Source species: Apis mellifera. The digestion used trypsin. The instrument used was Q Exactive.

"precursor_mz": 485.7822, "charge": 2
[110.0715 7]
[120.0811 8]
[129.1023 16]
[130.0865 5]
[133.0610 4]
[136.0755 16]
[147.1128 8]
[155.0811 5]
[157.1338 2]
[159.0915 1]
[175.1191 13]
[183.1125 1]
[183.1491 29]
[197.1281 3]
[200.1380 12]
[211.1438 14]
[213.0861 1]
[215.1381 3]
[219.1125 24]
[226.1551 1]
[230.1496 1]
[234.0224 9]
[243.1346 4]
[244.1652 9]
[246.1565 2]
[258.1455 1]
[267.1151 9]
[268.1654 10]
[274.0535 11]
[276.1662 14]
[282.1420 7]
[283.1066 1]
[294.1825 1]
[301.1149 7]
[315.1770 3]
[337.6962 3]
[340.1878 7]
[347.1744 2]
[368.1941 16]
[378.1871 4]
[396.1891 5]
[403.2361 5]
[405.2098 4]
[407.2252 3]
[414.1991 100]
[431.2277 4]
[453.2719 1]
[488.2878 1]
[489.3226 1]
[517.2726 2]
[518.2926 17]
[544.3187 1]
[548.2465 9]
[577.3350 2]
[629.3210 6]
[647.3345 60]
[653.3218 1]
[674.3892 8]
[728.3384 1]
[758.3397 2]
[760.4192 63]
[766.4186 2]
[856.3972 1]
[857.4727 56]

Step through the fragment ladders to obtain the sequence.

The 2+ precursor ion, m/z 485.7822, has neutral mass 969.550 Da.

Take water plus a proton (19.018) as the start and read the y series from the C-terminus:
y1 175.1191: +156.1013 = R
y2 276.1662: +101.0471 = T
y3 405.2098: +129.0436 = E
y4 518.2926: +113.0828 = L/I
y5 647.3345: +129.0419 = E
y6 760.4192: +113.0847 = L/I
y7 857.4727: +97.0535 = P
The gap from the last y ion to the whole peptide (MH+) is 113.08, which corresponds to L/I

Start at 1.007 (a proton) and follow the b series from the N-terminus:
b2 211.1438: +210.1365 = a mass that would fit L/I + P
b4 453.2719: +242.1281 = a mass that would fit E + L/I, or K + N

Record: peptide IPLELETR, matched; mass 969.549 Da, calculated. The mass differences alone cannot distinguish L from I.

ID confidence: 99%
Fragment assignments:
175.1191,y1
183.1491,a2
211.1438,b2
215.1381,int(LE-CO)
243.1346,int(LE)
276.1662,y2
340.1878,int(PLE)
405.2098,y3
453.2719,b4
518.2926,y4
629.3210,y5-H2O
647.3345,y5
760.4192,y6
857.4727,y7